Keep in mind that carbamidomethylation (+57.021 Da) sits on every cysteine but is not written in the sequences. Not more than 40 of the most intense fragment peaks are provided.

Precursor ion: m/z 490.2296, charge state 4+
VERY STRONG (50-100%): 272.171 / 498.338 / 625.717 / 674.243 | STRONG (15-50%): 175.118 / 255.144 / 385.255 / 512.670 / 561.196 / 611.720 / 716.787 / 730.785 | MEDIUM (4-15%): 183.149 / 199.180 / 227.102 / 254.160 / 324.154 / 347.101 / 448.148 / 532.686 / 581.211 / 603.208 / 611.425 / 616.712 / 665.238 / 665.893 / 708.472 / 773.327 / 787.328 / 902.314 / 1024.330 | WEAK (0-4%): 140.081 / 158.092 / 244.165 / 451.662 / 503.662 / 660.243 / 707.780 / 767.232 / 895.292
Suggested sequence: GECVPGEQEPEPILIPR plus a calcium ion in place of two protons (+37.947 Da), site not determined
Confidence: strong
Protein match: Protein AMBP (AMBP, P02760); Residues: 186-202; Protein's organism: Homo sapiens; Measured neutral mass: 1956.889 Da
Marked peaks: {"y4": 498.338, "y2": 272.171, "y3": 385.255, "y1": 175.118, "y2-NH3": 255.144, "y5": 611.425, "y2-H2O": 254.160, "b9": 1024.330, "b3": 347.101, "EP internal": 227.102, "PEP internal": 324.154, "y6": 708.472, "b8": 895.292, "y1-NH3": 158.092, "b7": 767.232}

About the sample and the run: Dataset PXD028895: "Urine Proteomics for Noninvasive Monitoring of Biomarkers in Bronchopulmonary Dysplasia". The sample originates from Homo sapiens. Conditions of this sample: material: urine; time: within 72 hours of birth; extract: MStern Blotting tryptic digest. Peptides were produced with trypsin as the protease. Data were collected with HCD fragmentation on Q Exactive.